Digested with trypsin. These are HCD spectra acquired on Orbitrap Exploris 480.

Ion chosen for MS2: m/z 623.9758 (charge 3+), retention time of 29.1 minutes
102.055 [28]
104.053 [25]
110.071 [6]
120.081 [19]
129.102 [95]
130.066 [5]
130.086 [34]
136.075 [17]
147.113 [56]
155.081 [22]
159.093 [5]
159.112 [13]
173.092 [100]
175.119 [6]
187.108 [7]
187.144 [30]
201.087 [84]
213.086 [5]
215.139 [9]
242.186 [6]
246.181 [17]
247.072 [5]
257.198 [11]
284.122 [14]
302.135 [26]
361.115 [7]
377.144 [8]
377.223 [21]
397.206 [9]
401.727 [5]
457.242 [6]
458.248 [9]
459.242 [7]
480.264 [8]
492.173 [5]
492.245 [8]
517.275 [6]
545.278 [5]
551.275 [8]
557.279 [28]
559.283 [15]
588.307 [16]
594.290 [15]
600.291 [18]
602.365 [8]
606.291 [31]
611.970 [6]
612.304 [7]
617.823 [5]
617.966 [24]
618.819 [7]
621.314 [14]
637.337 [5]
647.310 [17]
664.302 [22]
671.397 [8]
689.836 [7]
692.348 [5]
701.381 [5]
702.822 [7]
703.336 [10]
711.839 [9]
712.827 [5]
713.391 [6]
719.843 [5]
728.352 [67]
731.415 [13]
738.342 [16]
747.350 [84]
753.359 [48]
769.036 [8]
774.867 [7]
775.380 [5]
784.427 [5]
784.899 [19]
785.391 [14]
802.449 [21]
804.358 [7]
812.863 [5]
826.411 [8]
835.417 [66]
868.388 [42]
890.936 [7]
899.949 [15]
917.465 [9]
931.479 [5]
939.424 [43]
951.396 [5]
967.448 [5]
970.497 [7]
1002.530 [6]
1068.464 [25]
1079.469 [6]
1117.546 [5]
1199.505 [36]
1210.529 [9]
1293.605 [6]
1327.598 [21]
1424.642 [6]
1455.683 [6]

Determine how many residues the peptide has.
16 residues in total.

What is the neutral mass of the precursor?
1868.906 Da; that is (m/z − 1.00728) times 3.

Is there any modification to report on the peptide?
No.

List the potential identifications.
AETIKKMEADFNDMVK
How sure: almost certain, 99%

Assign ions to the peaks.
imm. E at 102.055, imm. M at 104.053, imm. F at 120.081, y1-18 at 129.102, y1-17 at 130.086, y1 at 147.113, a2 at 173.092, internal-TI-28 at 187.144, b2 at 201.087, internal-TI at 215.139, internal-IK at 242.186, y2 at 246.181, internal-DM at 247.072, internal-KK at 257.198, b3-18 at 284.122, b3 at 302.135, internal-NDM at 361.115, internal-DFN at 377.144, y3 at 377.223, b4-18 at 397.206, b7^2 at 401.727, b8-18^2 at 457.242, internal-DFND at 492.173, y4 at 492.245, y14^3 at 557.279, b10^2 at 559.283, y15^3 at 600.291, y5 at 606.291, prec-18^3 at 617.966, y11^2 at 664.302, b6 at 671.397, b12^2 at 689.836, y12-17^2 at 719.843, y12^2 at 728.352, b13-18^2 at 738.342, b13^2 at 747.350, y6 at 753.359, b7-18 at 784.427, y13^2 at 784.899, b7 at 802.449, b14-17^2 at 804.358, b14^2 at 812.863, y14-18^2 at 826.411, y14^2 at 835.417, y7 at 868.388, y15-18^2 at 890.936, y15^2 at 899.949, b8 at 931.479, y8 at 939.424, b9 at 1002.530, y9 at 1068.464, b10 at 1117.546, y10 at 1199.505, y11 at 1327.598, y12 at 1455.683